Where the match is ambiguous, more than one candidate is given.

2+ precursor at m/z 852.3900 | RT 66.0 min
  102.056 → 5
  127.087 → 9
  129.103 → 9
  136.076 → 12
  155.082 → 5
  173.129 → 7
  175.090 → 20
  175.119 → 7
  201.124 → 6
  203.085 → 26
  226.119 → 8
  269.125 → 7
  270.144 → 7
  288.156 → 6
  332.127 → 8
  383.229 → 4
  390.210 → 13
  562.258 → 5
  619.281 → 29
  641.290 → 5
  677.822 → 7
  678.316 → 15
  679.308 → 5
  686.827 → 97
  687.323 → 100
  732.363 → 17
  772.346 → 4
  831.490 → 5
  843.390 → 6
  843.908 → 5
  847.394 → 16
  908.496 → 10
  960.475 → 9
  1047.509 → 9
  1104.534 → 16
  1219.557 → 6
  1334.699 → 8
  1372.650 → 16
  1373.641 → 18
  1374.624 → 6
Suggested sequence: AMEPGNGSLDLGGDSAGR (0.99)
Formula: C67H110N22O28S; Precursor error: +4.3 ppm; Matched intensity: 79%; Bond coverage: 11 of 17; Protein match: Heterogeneous nuclear ribonucleoprotein U (HNRNPU, Q00839); Position in protein: 52-69; Taxon: Homo sapiens; Observed mass: 1702.765 Da
Peak annotations: {"102.056": "imm(E)", "127.087": "internal PG-CO", "155.082": "internal PG", "173.129": "internal SL-CO", "175.090": "a2", "175.119": "y1", "201.124": "internal SL", "203.085": "b2", "269.125": "internal PGN", "332.127": "b3", "390.210": "y4", "562.258": "y6", "619.281": "y7", "677.822": "y15-H2O++", "678.316": "y15-NH3++", "686.827": "y15++", "687.323": "y15++ M+1", "732.363": "y8", "843.390": "precursor-H2O++", "847.394": "y9", "960.475": "y10", "1047.509": "y11", "1104.534": "y12", "1372.650": "y15"}

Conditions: organism=Homo sapiens. Sample conditions: strain: K562; material: nuclear fraction; extract: total protein; method: nanoLC-MS/MS Q Exactive Plus, data-dependent. Fragmented by HCD.